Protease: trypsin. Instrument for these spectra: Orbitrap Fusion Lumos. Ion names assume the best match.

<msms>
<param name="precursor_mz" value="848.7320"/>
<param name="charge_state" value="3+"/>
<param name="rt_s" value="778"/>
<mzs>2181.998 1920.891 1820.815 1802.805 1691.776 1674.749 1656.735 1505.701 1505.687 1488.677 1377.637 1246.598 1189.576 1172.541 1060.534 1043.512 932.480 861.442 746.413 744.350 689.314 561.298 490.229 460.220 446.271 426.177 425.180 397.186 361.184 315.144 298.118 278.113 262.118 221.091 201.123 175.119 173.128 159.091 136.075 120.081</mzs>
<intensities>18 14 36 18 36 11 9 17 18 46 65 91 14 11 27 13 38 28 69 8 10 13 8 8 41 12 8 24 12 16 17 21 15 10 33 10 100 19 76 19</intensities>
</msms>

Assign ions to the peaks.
[(173.128, "a2"), (1246.598, "y12"), (136.075, "Y immonium"), (746.413, "y7"), (1377.637, "y13"), (1488.677, "y14-NH3"), (446.271, "y4"), (932.480, "y9"), (1691.776, "y15"), (1820.815, "y16"), (201.123, "b2"), (861.442, "y8"), (1060.534, "y10"), (278.113, "internal YGG"), (120.081, "F immonium"), (159.091, "W immonium"), (1802.805, "y16-H2O"), (1505.701, "y14"), (315.144, "internal WQ"), (262.118, "internal GGF"), (1189.576, "y11"), (1043.512, "y10-NH3"), (561.298, "y5"), (361.184, "internal GGFV"), (1172.541, "y21^2"), (1674.749, "y15-NH3"), (175.119, "y1"), (221.091, "internal YG"), (744.350, "y14-H2O^2"), (460.220, "b5-H2O"), (425.180, "internal YGGF")]

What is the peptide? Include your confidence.
SLYGGFVEWQMGEQADGKDSIAR
Probability correct: 99%

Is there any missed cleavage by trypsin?
1 found, after K18.

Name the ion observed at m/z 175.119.
Peak at m/z 175.119, assigned y1: the last residue (R), charge 1+.